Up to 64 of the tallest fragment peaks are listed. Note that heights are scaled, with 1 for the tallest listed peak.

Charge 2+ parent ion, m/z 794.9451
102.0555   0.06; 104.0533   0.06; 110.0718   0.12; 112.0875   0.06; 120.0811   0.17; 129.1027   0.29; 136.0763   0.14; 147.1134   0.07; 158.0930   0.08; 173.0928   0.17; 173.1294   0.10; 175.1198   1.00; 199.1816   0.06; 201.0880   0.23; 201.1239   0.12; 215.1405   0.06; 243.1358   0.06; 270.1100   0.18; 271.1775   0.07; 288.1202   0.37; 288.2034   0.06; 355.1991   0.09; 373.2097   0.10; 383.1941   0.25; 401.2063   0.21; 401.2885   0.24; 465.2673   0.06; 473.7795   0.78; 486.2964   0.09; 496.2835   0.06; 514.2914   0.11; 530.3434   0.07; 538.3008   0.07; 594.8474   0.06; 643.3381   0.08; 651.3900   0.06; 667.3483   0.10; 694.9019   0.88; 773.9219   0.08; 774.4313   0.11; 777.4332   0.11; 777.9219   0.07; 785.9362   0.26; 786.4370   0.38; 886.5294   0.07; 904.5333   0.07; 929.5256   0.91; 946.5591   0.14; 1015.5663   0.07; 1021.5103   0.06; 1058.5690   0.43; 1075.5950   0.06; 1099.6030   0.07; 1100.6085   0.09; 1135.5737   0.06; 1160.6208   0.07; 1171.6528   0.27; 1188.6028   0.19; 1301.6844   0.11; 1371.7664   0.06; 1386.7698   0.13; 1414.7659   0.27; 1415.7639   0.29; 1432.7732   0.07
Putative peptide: AESLLEPYREILR - 0.99
PTMs: none
Elemental formula: C71H117N19O22
Explained intensity: 82%
Backbone bonds with an ion: 8 of 12
Species: Nitratidesulfovibrio vulgaris
Observed mass: 1587.876 Da
Stretches of unproven order: A1-E2, P7-E10
Identified fragments: 102.0555 immonium E; 112.0875 immonium R-NH3; 136.0763 immonium Y; 158.0930 y1-NH3; 173.0928 a2; 173.1294 internal SL-CO; 175.1198 y1; 201.0880 b2; 201.1239 internal SL; 215.1405 internal LE-CO; 243.1358 internal LE; 270.1100 b3-H2O; 271.1775 y2-NH3; 288.1202 b3; 288.2034 y2; 373.2097 a4; 383.1941 b4-H2O; 401.2063 b4; 401.2885 y3; 465.2673 y7-NH3^2; 473.7795 y7^2; 486.2964 a5; 496.2835 b5-H2O; 514.2914 b5; 538.3008 y8^2; 594.8474 y9^2; 643.3381 b6; 651.3900 y10^2; 694.9019 y11^2; 785.9362 precursor-H2O^2; 786.4370 precursor-NH3^2; 929.5256 y7-NH3; 946.5591 y7; 1058.5690 y8-NH3; 1075.5950 y8; 1171.6528 y9-NH3; 1188.6028 b10; 1301.6844 b11; 1371.7664 y11-NH3; 1386.7698 a12; 1414.7659 b12; 1415.7639 b12 isotope

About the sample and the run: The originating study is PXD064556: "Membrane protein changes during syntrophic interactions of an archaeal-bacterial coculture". Organisms in this study: Nitratidesulfovibrio vulgaris str. Hildenborough and Methanococcus maripaludis S2. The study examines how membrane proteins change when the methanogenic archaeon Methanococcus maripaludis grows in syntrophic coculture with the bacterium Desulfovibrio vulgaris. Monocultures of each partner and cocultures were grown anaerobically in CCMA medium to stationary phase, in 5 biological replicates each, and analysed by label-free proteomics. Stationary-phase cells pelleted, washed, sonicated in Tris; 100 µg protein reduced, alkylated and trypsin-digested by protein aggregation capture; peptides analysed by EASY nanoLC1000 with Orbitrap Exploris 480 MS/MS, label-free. The peptides come from proteins digested with trypsin. Instrument and fragmentation method: Orbitrap Exploris 480, HCD.